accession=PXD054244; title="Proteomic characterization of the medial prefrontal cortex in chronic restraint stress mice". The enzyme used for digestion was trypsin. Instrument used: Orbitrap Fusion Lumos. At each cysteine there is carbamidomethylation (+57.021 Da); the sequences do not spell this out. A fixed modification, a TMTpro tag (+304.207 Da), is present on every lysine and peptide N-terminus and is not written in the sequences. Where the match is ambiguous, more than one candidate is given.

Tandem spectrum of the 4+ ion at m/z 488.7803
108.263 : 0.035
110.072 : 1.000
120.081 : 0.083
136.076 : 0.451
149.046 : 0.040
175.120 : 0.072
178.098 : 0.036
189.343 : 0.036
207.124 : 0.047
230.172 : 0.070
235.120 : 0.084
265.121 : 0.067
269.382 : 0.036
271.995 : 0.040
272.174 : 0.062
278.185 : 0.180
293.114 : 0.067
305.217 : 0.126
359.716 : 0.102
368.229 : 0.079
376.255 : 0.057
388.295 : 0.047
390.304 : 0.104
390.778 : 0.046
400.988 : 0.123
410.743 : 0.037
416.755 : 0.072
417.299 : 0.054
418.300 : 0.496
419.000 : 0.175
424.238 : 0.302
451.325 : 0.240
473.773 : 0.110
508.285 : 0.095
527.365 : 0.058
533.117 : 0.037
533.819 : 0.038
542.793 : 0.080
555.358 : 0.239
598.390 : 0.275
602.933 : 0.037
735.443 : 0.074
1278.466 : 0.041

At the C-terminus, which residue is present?
K (lysine).

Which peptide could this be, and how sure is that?
1. LHYEVSSPHFK | 99%

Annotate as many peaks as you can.
imm H = 110.072, imm F = 120.081, imm Y = 136.076, int PH-CO = 207.124, int PH = 235.120, int YE-CO = 265.121, b2++ = 278.185, int YE = 293.114, whole tag = 305.217, b3++ = 359.716, y3++ = 368.229, a1 = 390.304, y4++ = 416.755, b1 = 418.300, b4++ = 424.238, y1 = 451.325, b5++ = 473.773, b6-H2O++ = 508.285, a2 = 527.365, b2 = 555.358, y2 = 598.390, y3 = 735.443

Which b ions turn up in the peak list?
b1, b2, b3, b4 and b5.

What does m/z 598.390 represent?
mz=598.390; ion=y2; description=the last 2 residues (FK), charge 1+